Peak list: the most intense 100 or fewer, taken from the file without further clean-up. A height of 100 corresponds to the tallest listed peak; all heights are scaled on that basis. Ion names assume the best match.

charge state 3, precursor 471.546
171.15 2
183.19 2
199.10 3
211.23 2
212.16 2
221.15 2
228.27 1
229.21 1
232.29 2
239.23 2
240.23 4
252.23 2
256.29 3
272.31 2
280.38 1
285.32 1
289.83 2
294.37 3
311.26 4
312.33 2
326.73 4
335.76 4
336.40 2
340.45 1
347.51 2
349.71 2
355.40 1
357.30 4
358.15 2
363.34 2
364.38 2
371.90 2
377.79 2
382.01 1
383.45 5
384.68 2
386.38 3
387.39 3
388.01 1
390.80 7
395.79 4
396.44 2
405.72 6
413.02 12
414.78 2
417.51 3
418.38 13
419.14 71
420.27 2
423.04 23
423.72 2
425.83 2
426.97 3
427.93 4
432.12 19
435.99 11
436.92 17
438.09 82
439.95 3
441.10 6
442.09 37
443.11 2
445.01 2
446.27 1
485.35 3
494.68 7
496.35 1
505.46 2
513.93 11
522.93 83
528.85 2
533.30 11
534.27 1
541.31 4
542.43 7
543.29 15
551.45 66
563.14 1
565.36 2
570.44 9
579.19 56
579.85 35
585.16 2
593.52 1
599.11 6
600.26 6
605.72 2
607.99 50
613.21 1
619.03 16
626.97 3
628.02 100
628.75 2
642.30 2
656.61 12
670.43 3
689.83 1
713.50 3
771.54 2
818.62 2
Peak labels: -
Potential peptides: unidentified
Observed mass: 1411.616 Da

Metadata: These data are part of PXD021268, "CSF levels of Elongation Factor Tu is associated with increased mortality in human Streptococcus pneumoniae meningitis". The biological source of the sample is Homo sapiens. Recorded for this sample: material: cerebrospinal fluid; clinical group: pneumococcal meningitis; time: hospital admission, before antibiotics. The enzyme used for digestion was trypsin. The peptide ions were fragmented by CID; the mass spectrometer was LTQ Orbitrap. The fragment scans are low resolution (about ±0.5 m/z).